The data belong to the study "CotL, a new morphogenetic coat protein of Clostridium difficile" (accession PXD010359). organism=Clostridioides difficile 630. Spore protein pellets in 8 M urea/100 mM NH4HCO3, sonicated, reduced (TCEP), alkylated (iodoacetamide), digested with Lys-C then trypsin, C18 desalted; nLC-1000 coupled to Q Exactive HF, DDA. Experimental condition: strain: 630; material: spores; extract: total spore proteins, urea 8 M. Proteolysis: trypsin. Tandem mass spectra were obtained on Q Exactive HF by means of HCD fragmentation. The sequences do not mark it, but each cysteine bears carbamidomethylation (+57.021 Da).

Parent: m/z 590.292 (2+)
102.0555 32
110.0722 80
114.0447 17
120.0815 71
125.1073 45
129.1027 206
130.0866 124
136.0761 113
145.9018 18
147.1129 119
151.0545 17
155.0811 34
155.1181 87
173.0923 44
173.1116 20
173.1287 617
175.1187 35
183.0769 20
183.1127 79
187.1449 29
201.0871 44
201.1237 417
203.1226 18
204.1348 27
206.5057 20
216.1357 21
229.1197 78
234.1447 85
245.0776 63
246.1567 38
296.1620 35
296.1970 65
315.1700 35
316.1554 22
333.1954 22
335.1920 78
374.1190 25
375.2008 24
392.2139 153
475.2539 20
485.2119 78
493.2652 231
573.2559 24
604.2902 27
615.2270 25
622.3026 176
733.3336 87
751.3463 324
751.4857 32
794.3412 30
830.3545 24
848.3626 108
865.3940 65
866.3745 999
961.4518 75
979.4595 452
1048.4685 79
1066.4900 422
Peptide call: LSIDEETGTSK (99%)
Elemental formula: C48H82N12O22; Explained intensity: 80%; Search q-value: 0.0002; Protein match: Ethanolamine reactivating factor for ammonia lyase eutBC (eutA, Q187M4); Residues: 347-357; Precursor neutral mass: 1178.569 Da
Fragment ions: 147.1129: y1, 234.1447: y2, 335.1920: y3, 392.2139: y4, 493.2652: y5, 622.3026: y6, 751.3463: y7, 866.3745: y8, 979.4595: y9, 1066.4900: y10, 201.1237: b2, 129.1027: y1-H2O, 130.0866: y1-NH3, 216.1357: y2-H2O, 475.2539: y5-H2O, 604.2902: y6-H2O, 733.3336: y7-H2O, 848.3626: y8-H2O, 961.4518: y9-H2O, 183.1127: b2-H2O, 296.1970: b3-H2O, 173.1287: a2, 229.1197: int. ID, 245.0776: int. DE, 374.1190: int. DEE, 102.0555: imm. E